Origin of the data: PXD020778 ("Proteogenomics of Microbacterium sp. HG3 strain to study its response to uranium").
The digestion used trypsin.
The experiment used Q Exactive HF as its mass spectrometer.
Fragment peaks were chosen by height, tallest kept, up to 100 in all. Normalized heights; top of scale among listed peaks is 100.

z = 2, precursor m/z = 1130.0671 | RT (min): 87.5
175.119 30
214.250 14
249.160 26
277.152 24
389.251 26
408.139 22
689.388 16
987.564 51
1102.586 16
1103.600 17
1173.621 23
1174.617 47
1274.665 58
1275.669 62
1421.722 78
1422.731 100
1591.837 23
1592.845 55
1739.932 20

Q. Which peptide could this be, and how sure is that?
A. IYEDFGLFTADAQVGKDLTR, very high

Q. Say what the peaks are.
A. 1422.731 = y13 13C, 1421.722 = y13, 1275.669 = y12 13C, 1274.665 = y12, 987.564 = y9, 175.119 = y1, 249.160 = a2, 389.251 = y3, 277.152 = b2, 1173.621 = y11, 1591.837 = y15, 408.139 = internal-YED, 1102.586 = y10, 689.388 = y6

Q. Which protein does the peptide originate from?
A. Polyphosphate kinase (ppk, A0AAJ5V9S4, Microbacterium maritypicum), residues 495 to 514 (shared; other genes: 1).